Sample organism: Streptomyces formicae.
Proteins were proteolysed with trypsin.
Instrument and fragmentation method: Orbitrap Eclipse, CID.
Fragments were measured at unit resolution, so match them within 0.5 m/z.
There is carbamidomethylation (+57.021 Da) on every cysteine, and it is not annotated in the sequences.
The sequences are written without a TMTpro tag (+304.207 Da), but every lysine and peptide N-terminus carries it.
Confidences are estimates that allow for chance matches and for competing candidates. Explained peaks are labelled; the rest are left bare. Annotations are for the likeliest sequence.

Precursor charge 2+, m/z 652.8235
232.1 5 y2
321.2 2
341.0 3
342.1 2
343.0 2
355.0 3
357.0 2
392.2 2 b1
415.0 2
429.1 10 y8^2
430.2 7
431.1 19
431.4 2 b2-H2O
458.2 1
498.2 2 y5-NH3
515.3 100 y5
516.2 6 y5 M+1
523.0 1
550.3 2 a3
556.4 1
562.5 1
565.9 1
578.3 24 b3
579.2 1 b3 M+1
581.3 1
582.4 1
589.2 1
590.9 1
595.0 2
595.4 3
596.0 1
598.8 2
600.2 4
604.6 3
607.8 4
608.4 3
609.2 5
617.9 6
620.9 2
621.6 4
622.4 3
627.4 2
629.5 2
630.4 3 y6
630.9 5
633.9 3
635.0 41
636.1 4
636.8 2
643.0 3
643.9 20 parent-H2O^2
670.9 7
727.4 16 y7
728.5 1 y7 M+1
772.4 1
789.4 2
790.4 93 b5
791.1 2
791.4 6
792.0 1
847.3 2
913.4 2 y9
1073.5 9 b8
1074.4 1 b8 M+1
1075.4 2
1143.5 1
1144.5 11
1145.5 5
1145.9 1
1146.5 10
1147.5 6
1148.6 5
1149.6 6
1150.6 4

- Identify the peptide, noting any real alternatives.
  SGEPDGPEGR [very strong]

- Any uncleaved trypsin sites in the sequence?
  No.

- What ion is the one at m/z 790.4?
  m/z: 790.4 | Ion: b5 | Description: the first 5 residues (SGEPD), charge 1+

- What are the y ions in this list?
  y2, y5, y6, y7, y8 and y9.